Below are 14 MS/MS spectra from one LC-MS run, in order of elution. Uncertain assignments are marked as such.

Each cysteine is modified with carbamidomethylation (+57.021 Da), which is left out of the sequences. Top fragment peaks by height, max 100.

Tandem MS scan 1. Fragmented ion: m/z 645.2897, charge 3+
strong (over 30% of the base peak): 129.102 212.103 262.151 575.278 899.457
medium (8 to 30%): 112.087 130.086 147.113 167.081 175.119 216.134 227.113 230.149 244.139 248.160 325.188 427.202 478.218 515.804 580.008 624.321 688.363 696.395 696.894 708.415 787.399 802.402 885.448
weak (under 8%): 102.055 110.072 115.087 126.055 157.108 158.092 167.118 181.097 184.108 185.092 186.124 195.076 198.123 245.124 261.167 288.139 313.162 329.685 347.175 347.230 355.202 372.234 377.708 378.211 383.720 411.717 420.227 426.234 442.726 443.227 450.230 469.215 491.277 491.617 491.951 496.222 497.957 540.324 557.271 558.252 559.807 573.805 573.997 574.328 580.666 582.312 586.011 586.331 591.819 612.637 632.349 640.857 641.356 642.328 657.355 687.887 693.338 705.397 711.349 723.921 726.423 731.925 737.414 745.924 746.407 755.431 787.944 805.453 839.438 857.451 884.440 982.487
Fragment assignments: y5 575.278, y2 262.151, y8 899.457, y7 802.402, b2-17 227.113, y1 175.119, y6 688.363, internal PNL 325.188, b4-98 427.202, y4 478.218, b2 244.139, imm(R-17) 112.087, b6-98 642.328, y5-17 558.252, y8^2 450.230, y1-17 158.092, b3-98 313.162, y5^2 288.139, y1-18 157.108, prec-98^3 612.637, imm(E) 102.055, y2-17 245.124, b8-98^2 469.215, y5-18 557.271
Candidate: SRS[Phospho]NSKS[Phospho]KPNLPSESR - 0.70; else SRSNS[Phospho]KS[Phospho]KPNLPSESR - 0.15; else SRS[Phospho]NS[Phospho]KSKPNLPSESR - 0.10
Too few site-determining ions to place the modification firmly.
From protein: Serine/arginine-rich splicing factor 4 (SRSF4, Q08170)
Location: 444-459

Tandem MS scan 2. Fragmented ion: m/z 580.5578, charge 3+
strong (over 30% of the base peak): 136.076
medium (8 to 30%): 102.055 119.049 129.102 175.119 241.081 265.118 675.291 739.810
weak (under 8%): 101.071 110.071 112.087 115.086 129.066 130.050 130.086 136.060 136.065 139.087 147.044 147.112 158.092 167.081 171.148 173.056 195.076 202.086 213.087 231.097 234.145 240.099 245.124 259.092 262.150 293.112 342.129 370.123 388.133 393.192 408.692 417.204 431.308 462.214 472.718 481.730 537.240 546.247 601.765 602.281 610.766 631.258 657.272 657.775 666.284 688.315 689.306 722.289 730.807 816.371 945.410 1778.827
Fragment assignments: b6 675.291, y1 175.119, a1 102.055, b2-18 241.081, b2 259.092, a2 231.097, imm(R-17) 112.087, b5 546.247, y1-17 158.092, y2 262.150, y3 393.192, y2-17 245.124, b6-18 657.272
Candidate: EEVTSEPGGT[Phospho]S[Phospho]IMSR - 0.55; else EEVTS[Phospho]EPGGTS[Phospho]IMSR - 0.15; else EEVTS[Phospho]EPGGT[Phospho]SIMSR - 0.10
Too few site-determining ions to place the modification firmly.
From protein: Isoform 2 of ATP-dependent 6-phosphofructokinase, liver type (PFKL, P17858-2)
Location: 59-73

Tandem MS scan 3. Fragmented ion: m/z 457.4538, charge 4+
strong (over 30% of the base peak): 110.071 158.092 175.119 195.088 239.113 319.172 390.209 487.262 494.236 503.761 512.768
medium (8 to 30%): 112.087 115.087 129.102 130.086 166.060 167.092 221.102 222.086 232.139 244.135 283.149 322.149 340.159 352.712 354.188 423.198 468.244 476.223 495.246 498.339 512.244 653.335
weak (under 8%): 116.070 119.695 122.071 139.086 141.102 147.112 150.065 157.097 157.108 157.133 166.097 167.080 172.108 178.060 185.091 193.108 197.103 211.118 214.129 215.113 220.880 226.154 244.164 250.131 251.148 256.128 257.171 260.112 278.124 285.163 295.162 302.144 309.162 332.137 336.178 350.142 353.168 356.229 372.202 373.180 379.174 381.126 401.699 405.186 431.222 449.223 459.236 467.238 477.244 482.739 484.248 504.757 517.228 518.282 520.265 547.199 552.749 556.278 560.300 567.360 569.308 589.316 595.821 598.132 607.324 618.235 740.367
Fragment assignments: b2 239.113, imm(H) 110.071, y3 319.172, y5 487.262, y11-98^2 512.768, y1 175.119, y4 390.209, b5-98 494.236, y1-17 158.092, y7-98 653.335, b4-98 423.198, imm(R-17) 112.087, b3 340.159, y5^2 244.135, y2 232.139, b3-18 322.149, b2-18 221.102, y2-17 215.113, internal SP-18 167.080, y10-98^2 477.244, internal PAS 256.128, y3-17 302.144, y11-18^2 552.749, a2 211.118, y10-18^2 517.228, y12-98^2 569.308, internal SP 185.091, y6-98 556.278, y2-18 214.129, y8-98 740.367, y4-18 372.202, b6-98 607.324, y1-18 157.108, y4-17 373.180, internal SP-28 157.097
Candidate: THTT[Phospho]ALAGRSPS[Phospho]PASGR - 0.55; else THTT[Phospho]ALAGRS[Phospho]PSPASGR - 0.15; else THTTALAGRS[Phospho]PS[Phospho]PASGR - 0.15; else THT[Phospho]TALAGRSPS[Phospho]PASGR - 0.10
Too few site-determining ions to place the modification firmly.
From protein: Serine/arginine repetitive matrix protein 2 (SRRM2, Q9UQ35)
Location: 286-302

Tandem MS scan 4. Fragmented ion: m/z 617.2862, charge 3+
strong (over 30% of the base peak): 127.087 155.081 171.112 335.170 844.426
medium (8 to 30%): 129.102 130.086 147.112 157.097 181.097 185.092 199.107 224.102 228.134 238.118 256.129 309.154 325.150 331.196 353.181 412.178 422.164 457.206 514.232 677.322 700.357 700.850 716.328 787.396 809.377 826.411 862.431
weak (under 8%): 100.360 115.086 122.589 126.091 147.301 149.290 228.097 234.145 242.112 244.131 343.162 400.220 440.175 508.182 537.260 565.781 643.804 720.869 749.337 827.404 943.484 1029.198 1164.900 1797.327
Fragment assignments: b2 155.081, y9-98 844.426, internal PT-28 171.112, a2 127.087, b4-18 335.170, internal PT-18 181.097, y1 147.112, internal PS 185.092, internal GPT-18 238.118, y3-18^2 157.097, internal PT 199.107, b4 353.181, y1-18 129.102, b8-18 677.322, internal PSGTN 457.206, y3 331.196, b9 809.377, y1-17 130.086, internal PSG-18 224.102, internal GPT 256.129, y8-98 787.396, internal TPSG 343.162, y15^2 749.337, internal PSG 242.112, y10-98 943.484, y4-98 400.220, y2 234.145, b6 537.260
Candidate: PGPTPSGTNVGSSGRS[Phospho]PSK - 0.75; else PGPTPSGTNVGS[Phospho]SGRSPSK - 0.15; else PGPTPSGTNVGSS[Phospho]GRSPSK - 0.10
Too few site-determining ions to place the modification firmly.
From protein: Protein transport protein Sec61 subunit beta (SEC61B, P60468)
Location: 2-20

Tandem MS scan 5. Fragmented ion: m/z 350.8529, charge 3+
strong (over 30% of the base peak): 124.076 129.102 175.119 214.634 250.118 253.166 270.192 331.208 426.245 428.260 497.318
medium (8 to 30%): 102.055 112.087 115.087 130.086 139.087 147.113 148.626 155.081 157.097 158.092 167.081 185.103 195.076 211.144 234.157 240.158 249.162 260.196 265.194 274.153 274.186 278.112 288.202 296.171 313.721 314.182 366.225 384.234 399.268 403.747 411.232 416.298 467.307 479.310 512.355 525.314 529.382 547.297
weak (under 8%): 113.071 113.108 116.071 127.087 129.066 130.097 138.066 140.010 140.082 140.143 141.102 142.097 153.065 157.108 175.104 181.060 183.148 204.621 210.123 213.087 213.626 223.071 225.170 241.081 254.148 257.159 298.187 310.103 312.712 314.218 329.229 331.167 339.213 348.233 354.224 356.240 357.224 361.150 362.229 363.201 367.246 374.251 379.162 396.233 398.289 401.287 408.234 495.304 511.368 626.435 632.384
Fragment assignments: y3 331.208, y4 428.260, b2-17 253.166, y1 175.119, b4-98 426.245, y4^2 214.634, b2 270.192, y1-17 158.092, imm(R-17) 112.087, b5-98 525.314, y3-17 314.182, y4-17 411.232, y2 274.186, y1-18 157.108, a3 329.229, internal VPG 254.148, b2-17^2 127.087, b3-18 339.213, y2-17 257.159, b3 357.224, b4-98^2 213.626
Candidate: LRSS[Phospho]VPGVR - 0.80; else LRS[Phospho]SVPGVR - 0.15
Too few site-determining ions to place the modification firmly.
From protein: Vimentin (VIM, P08670)
Location: 70-78

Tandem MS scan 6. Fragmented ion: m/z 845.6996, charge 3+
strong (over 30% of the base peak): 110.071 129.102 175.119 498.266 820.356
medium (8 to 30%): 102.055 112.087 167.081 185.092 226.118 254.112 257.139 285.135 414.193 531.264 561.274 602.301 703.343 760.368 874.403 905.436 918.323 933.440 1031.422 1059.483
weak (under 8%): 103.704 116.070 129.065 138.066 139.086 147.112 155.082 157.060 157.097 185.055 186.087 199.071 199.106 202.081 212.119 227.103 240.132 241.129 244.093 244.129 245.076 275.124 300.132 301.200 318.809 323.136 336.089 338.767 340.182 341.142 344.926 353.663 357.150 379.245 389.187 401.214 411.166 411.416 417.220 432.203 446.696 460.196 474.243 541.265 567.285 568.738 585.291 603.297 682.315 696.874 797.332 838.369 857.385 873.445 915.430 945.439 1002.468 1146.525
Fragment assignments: b8-98 820.356, y1 175.119, y7 531.264, y8 602.301, b9-98 933.440, y10 760.368, y11 874.403, y14 1059.483, b8 918.323, b9 1031.422, b5-98 561.274, y9 703.343, imm(R-17) 112.087, y6 474.243, y12 945.439, y15 1146.525, internal GGAN 300.132, y11-17 857.385, internal SGG 202.081, b2-17 241.129, y13 1002.468, a3 301.200, y5 417.220, internal GGA 186.087
Candidate: TRAYS[Phospho]GSDLPSSSSGGANGTAGGGGGAR - 0.60; else TRAYSGS[Phospho]DLPSSSSGGANGTAGGGGGAR - 0.25; else T[Phospho]RAYSGSDLPSSSSGGANGTAGGGGGAR - 0.10
Too few site-determining ions to place the modification firmly.
From protein: E3 ubiquitin-protein ligase ZNRF2 (ZNRF2, Q8NHG8)
Location: 15-42

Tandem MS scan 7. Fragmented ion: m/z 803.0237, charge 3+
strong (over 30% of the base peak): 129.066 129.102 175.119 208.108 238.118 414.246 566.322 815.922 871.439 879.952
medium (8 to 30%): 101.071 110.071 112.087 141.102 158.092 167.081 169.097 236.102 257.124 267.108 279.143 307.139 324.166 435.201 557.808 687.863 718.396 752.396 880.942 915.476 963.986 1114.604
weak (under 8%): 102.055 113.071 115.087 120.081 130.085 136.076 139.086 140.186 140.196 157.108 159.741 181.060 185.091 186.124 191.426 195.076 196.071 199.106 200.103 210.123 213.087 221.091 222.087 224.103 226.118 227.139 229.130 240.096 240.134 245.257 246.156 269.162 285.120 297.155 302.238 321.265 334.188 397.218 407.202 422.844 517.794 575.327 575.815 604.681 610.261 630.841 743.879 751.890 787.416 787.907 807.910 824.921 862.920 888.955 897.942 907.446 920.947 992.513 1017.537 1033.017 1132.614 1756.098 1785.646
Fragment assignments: y11-98^2 566.322, y4 414.246, y16-98^2 815.922, y1 175.119, b2 129.066, y17-98^2 879.952, y18-98^2 915.476, a2 101.071, internal PA 169.097, y13-98^2 687.863, internal PA-28 141.102, internal AQG 257.124, y1-17 158.092, imm(R-17) 112.087, y19-98^2 963.986, y14-98^2 M+1 752.396, y4-17 397.218, y14-98^2 751.890, y2 246.156, y15-98^2 787.416, internal PAA 240.134, imm(E) 102.055, internal PAQ 297.155, y10-98^2 517.794, b4-98 285.120, y12-98^2 630.841, y1-18 157.108, internal AQ 200.103, y2-17 229.130
Candidate: AGSS[Phospho]PAQGAQNEPPRLNAS[Phospho]PAAR - 0.80; else AGS[Phospho]SPAQGAQNEPPRLNAS[Phospho]PAAR - 0.20
Too few site-determining ions to place the modification firmly.
From protein: Transcription factor 20 (TCF20, Q9UGU0)
Location: 556-578

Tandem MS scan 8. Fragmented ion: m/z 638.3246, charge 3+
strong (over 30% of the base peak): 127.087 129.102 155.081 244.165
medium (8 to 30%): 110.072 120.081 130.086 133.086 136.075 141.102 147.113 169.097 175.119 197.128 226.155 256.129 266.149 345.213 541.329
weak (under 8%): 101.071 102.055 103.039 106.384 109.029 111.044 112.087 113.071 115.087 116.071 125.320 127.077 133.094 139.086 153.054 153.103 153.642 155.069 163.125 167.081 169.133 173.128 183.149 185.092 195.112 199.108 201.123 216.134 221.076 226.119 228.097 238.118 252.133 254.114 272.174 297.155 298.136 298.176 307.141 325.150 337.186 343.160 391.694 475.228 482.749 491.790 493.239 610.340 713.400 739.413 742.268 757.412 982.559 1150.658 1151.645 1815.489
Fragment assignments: a2 127.087, y2 244.165, b2 155.081, y1-18 129.102, internal PA 169.097, y2-18 226.155, internal PA-28 141.102, y1 147.113, internal PAS 256.129, y1-17 130.086, y3 345.213, internal PV 197.128, internal PPA 266.149, imm(F) 120.081, y5 541.329, b3 252.133, internal PAPA 337.186, internal PASS 343.160, internal PAS-18 238.118, y11-98 1150.658, internal PP 195.112, internal SP 185.092, internal PV-28 169.133, internal PVT 298.176, internal VT 201.123, internal SP-18 167.081, y9-98^2 491.790, internal VT-28 173.128, internal TP 199.108
Candidate: GPPASSPAPAPKFS[Phospho]PVTPK - 0.98
From protein: Zyxin (ZYX, Q15942)
Location: 254-272

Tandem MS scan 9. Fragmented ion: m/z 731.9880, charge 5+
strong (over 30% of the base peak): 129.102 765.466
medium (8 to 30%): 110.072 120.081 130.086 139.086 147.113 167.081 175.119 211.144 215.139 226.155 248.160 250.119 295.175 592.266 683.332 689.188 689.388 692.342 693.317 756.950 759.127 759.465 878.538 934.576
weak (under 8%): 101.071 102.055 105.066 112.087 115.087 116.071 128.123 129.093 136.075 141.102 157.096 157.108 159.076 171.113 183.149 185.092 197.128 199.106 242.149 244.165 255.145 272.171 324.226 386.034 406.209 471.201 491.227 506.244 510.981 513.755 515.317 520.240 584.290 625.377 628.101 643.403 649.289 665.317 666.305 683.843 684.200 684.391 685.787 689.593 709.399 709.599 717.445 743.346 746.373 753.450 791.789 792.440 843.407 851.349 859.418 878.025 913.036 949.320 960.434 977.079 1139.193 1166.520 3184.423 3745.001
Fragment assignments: y14^2 765.466, b7 693.317, y1 175.119, y8 934.576, y14-17^2 756.950, b6 592.266, b10-98 960.434, y5 625.377, imm(Q) 101.071, a7 665.317, imm(R-17) 112.087, y21^3 791.789, y2-17 255.145, b16-17^2 859.418, y2 272.171, internal PLL 324.226, y1-18 157.108
Candidate: SRSSSSTPTS[Phospho]PKPLLQS[Phospho]PKPSLAARPVIPQKPR - 0.75; else SRSSSSTPT[Phospho]SPKPLLQS[Phospho]PKPSLAARPVIPQKPR - 0.15
Too few site-determining ions to place the modification firmly.
From protein: F-actin-uncapping protein LRRC16A (CARMIL1, Q5VZK9)
Location: 1245-1277

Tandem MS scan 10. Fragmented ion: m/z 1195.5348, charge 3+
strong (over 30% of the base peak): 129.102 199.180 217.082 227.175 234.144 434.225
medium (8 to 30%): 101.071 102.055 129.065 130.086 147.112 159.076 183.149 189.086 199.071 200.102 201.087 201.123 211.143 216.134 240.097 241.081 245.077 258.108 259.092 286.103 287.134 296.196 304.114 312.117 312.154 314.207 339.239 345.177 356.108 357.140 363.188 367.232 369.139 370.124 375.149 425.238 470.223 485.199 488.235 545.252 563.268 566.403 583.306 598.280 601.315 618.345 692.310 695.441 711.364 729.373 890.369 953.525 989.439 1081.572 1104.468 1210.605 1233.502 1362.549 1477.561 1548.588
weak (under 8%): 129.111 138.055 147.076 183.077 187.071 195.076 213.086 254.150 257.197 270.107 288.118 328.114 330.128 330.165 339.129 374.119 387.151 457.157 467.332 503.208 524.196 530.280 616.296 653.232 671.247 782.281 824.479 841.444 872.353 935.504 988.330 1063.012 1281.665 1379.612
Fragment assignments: a2 199.180, y1-18 129.102, y2 234.144, b2 227.175, internal SE 217.082, y4 434.225, y9-98 989.439, y3-18 345.177, y5 563.268, internal PLK 339.239, internal SES 304.114, y8-98 890.369, internal EE-18 241.081, internal SES-18 286.103, y1 147.112, internal SAQ 287.134, y10-98 1104.468, b3 314.207, y6 692.310, y1-17 130.086, internal SE-18 199.071, y2-18 216.134, internal LS 201.123, b3-18 296.196, internal EE 259.092, imm(E) 102.055, internal EQ 258.108, y12-98 1362.549, imm(Q) 101.071, internal DE 245.077, internal EA 201.087, internal EEQ-18 369.139, b7 729.373, b4-18 425.238, internal EEA-18 312.117, y13-98 1477.561, internal SA 159.076, internal EQ-18 240.097, internal PL-28 183.149, internal DEE-18 356.108, y11-98 1233.502, internal LSE-18 312.154, internal SESA 375.149, y3 363.188, y5-18 545.252, internal SE-28 189.086, internal PLKKV 566.403, b6 601.315, internal PLKKVE 695.441, internal AQ 200.102, internal PL 211.143, b6-18 583.306, b7-18 711.364, internal EEA 330.128, internal ESA 288.118, y24-98^2 1379.612, b15^2 841.444, internal EA-18 183.077, internal KK 257.197, internal ESA-18 270.107, internal PLKK 467.332, internal LSE 330.165, internal EEQ 387.151, b5 530.280, internal AD 187.071, internal DEE 374.119
Candidate: LLSESAQPLKKVEEEQEADEEDVS[Phospho]EEEAESK - 0.99
From protein: Thioredoxin-related transmembrane protein 1 (TMX1, Q9H3N1)
Location: 224-254

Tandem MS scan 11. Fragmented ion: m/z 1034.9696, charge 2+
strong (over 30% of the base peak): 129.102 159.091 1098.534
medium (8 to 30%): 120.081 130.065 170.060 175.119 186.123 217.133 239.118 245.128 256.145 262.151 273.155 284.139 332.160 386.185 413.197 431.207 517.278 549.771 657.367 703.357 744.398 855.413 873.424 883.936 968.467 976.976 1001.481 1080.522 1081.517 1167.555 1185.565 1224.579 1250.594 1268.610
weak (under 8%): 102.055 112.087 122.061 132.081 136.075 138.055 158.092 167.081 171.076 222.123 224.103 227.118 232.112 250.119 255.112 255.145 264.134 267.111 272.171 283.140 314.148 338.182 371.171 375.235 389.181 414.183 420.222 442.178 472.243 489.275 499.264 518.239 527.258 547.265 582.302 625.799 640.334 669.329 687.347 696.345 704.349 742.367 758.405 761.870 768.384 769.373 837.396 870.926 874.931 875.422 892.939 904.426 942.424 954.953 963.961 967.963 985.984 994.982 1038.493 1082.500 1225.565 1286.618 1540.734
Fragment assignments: y10 1098.534, imm(W) 159.091, y6 657.367, b3 431.207, y1 175.119, y9 1001.481, a2 256.145, y11-98 1167.555, internal PFSGK 517.278, internal PF 245.128, b3-18 413.197, internal GK 186.123, b2 284.139, imm(F) 120.081, internal PFS 332.160, b8-98 873.424, y12-98 1268.610, y10-17 1081.517, internal PF-28 217.133, b6 703.357, b16-98^2 855.413, y7 744.398, y2 262.151, y10-18 1080.522, y10^2 549.771, internal SGK 273.155, internal PFSG 389.181, prec-98^2 985.984, internal PAN 283.140, y3 375.235, y4 489.275, y8 904.426, b4 518.239, imm(R-17) 112.087, internal PFS-18 314.148, internal PPCS 442.178, y1-17 158.092, y17-98^2 892.939, internal SGK-18 255.145, internal FSGK 420.222
Candidate: WPFSGKTS[Phospho]PPCSPANLSR - 0.80; else WPFSGKT[Phospho]SPPCSPANLSR - 0.15
Too few site-determining ions to place the modification firmly.
From protein: Choline-phosphate cytidylyltransferase A (PCYT1A, P49585)
Location: 336-353

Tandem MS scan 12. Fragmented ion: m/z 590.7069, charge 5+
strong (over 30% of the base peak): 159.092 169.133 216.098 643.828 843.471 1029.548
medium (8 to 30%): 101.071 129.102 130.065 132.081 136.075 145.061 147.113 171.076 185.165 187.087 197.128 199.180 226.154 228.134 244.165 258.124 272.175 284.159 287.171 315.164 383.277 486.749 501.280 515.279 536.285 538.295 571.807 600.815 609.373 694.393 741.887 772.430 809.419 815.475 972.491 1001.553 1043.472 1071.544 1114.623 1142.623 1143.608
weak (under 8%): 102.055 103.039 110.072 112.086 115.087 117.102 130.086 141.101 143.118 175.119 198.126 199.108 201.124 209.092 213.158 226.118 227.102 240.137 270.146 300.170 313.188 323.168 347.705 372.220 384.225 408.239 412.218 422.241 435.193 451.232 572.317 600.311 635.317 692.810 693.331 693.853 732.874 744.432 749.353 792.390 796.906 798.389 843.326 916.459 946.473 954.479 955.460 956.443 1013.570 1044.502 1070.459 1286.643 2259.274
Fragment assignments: imm(W) 159.092, internal PV-28 169.133, b7 843.471, b8 1029.548, internal SGA 216.098, y13-98^2 643.828, imm(Y) 136.075, y9-98 972.491, y2 244.165, b8^2 515.279, imm(Q) 101.071, b5 609.373, internal SG 145.061, b6 772.430, a7 815.475, y9-98^2 486.749, internal VQ 228.134, b9 1142.623, y1-18 129.102, internal WI-28 272.175, internal PV 197.128, a8 1001.553, internal IV-28 185.165, y10-98 1071.544, internal AW 258.124, y15-98^2 741.887, y7-98 694.393, y6-98 538.295, internal PVS 284.159, b3 383.277, y11-98^2 571.807, internal VSGA 315.164, y10-98^2 536.285, y1 147.113, a2 199.180, y2-18 226.154, y8-98 809.419, internal QP 226.118, y13-98 1286.643, b7^2 422.241, internal PE 227.102, y1-17 130.086, y7 792.390, y12-98^2 600.311, internal WI 300.170, internal QPVS 412.218, internal PE-18 209.092, y13^2 692.810, y9 1070.459, y4-98 384.225, internal PE-28 199.108, y3-98 313.188, internal IV 213.158, y7-98^2 347.705, imm(E) 102.055, imm(R-17) 112.086
Candidate: LIRPEYAWIVQPVSGAVYDRPGAS[Phospho]PK - 0.99
From protein: Nuclear pore complex protein Nup160 (NUP160, Q12769)
Location: 1134-1159

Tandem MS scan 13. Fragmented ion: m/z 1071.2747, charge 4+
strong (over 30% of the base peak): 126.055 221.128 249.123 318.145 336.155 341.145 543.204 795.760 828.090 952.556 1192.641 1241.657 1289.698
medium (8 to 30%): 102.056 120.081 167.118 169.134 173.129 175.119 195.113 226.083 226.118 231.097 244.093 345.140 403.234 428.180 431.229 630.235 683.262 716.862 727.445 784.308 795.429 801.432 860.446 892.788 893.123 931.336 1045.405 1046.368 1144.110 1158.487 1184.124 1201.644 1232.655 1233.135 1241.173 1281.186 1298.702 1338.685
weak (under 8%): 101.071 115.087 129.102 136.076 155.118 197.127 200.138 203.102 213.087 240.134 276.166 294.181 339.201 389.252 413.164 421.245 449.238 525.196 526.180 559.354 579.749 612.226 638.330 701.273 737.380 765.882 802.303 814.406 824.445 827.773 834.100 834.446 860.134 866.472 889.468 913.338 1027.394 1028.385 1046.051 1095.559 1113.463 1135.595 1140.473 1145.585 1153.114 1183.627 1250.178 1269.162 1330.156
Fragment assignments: b3-18 318.145, y24-98^2 1289.698, a2 221.128, b2 249.123, y9 952.556, b3 336.155, y22-98^2 1192.641, internal PQDSD 543.204, internal PQD 341.145, y22^3 828.090, internal PQ 226.118, internal PP 195.113, y7 727.445, y23-98^2 1241.173, b4-18 431.229, y24^3 M+1 893.123, y1 175.119, internal PP-28 167.118, y21-98^2 1144.110, internal PV-28 169.134, internal TEN 345.140, y24^3 892.788, internal TE 231.097, imm(E) 102.056, internal PQDS 428.180, imm(F) 120.081, y24^2 1338.685, internal QD 244.093, internal PQDSDS 630.235, y19-98^2 1046.051, a4 421.245, internal PV 197.127, internal PPV 294.181, imm(Q) 101.071, y3 389.252, b4 449.238, y15-98^2 824.445, internal IPQ 339.201, y2 276.166, internal TE-18 213.087, internal TE-28 203.102, internal PAA 240.134, y5 559.354, y11^2 638.330, y24-17^2 1330.156
Candidate: TFSIPQDSDSATENIPPPPVSNLEVNQERS[Phospho]PQPAAVLTR - 0.85
From protein: Zinc finger and BTB domain-containing protein 38 (ZBTB38, Q8NAP3)
Location: 268-306

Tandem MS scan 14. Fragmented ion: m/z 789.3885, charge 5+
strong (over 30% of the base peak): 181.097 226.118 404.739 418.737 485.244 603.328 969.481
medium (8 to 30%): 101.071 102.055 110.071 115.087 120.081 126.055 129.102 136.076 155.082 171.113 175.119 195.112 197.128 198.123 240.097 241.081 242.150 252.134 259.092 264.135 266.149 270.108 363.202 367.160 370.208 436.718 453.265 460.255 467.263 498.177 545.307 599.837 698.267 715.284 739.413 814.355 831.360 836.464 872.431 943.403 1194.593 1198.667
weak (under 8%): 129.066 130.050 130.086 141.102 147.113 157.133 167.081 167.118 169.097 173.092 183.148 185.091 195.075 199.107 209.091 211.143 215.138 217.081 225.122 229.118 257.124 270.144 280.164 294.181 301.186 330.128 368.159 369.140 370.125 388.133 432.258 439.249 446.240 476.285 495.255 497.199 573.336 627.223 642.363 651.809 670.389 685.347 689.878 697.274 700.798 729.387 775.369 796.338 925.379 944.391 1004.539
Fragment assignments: y5 603.328, y9^2 485.244, y9 969.481, internal PPPPA 460.255, imm(E) 102.055, y8^2 436.718, internal PPG 252.134, y8 872.431, internal PPPA 363.202, internal PPGD 367.160, a1 101.071, b6 715.284, internal PPA 266.149, internal PGD 270.108, b2-17 240.097, b8 943.403, y11 1194.593, y1 175.119, b7 814.355, b4-17 498.177, b6-17 698.267, b3-17 369.140, b2 257.124, b5-17 627.223, internal APT 270.144, b6-18 697.274, b3-18 368.159, internal EEE-18 370.125, b7-18 796.338, internal PPPAPL 573.336, b8-18 925.379, internal EEA 330.128, y7 775.369, internal EEE 388.133, internal PTAPQ 495.255, internal PPAPL 476.285, b4-18 497.199
Candidate: QQEEEAVELQPPPPAPLS[Phospho]PPPPAPTAPQPPGDPLMSR - 0.85; else QQEEEAVELQPPPPAPLSPPPPAPT[Phospho]APQPPGDPLMSR - 0.05
Too few site-determining ions to place the modification firmly.
From protein: Phostensin (PPP1R18, Q6NYC8)
Location: 415-451

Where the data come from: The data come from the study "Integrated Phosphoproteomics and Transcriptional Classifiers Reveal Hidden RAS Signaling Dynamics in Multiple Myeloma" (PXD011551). Material from Homo sapiens was analysed. Cells lysed in guanidine HCl, trypsin digested, desalted on C18, phosphopeptides enriched by Fe3+-IMAC; nanoLC 3.5 h gradient on C18, Q Exactive Plus, data-dependent HCD, label-free. The sample: health: multiple myeloma; strain: MM.1S; extract: phosphopeptide enrichment (Fe3+-IMAC). Protein cleavage by trypsin. Instrument: Q Exactive Plus, HCD.